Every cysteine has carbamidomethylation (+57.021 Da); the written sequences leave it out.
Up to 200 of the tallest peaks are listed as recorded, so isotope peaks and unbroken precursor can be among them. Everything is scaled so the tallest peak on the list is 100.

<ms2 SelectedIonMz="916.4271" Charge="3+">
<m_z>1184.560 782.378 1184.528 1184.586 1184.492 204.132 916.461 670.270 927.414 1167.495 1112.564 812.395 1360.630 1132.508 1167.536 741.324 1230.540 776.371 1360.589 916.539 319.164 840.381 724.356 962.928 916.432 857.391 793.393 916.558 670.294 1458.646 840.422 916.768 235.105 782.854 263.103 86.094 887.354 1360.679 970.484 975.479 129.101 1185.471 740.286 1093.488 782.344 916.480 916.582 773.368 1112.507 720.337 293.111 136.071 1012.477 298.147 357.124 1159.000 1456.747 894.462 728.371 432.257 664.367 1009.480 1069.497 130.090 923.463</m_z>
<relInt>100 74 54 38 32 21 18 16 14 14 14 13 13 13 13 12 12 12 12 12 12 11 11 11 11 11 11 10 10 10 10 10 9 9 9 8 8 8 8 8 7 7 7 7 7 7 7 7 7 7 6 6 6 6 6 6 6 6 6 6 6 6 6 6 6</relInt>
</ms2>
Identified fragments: y2 +GK = 204.132 | y3 +D = 319.164 | y6 +YEL = 724.356 | y8 +AV = 894.462 | y9 +D = 1009.480 | y14++ = 782.378 | b6 = 664.367 | b7 +E = 793.393 | b9 +FE = 1069.497 | b10 +D = 1184.528 | b14++ = 812.395 | b16++ +DD = 927.414 | b17++ +A = 962.928 | b18++ +V = 1012.477 | y1-H2O = 129.101 | y14-H2O++ = 773.368 | b7-NH3 = 776.371 | b8-NH3 = 923.463 | b10-NH3 = 1167.495 | p+++ = 916.432 | imm. L/I = 86.094
Putative peptide: RGFGFVEFEDPRDADDAVYELDGK
Assignment confidence: fairly confident
Theoretical neutral mass: 2746.2511 Da
Intensity explained: 37%
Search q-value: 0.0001
From protein: Serine/arginine-rich splicing factor 5 (SRSF5, Q13243)
Position in protein: 37-60
Protein's organism: Homo sapiens
Order taken from the database: R1-V6, F8-E9, P11-A14, Y19-L21, G23-K24

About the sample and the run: Derived from Homo sapiens. Sample conditions: material: induced pluripotent stem cells; strain: 32R1-P32. The digesting enzyme was trypsin. Which instrument? TripleTOF 5600.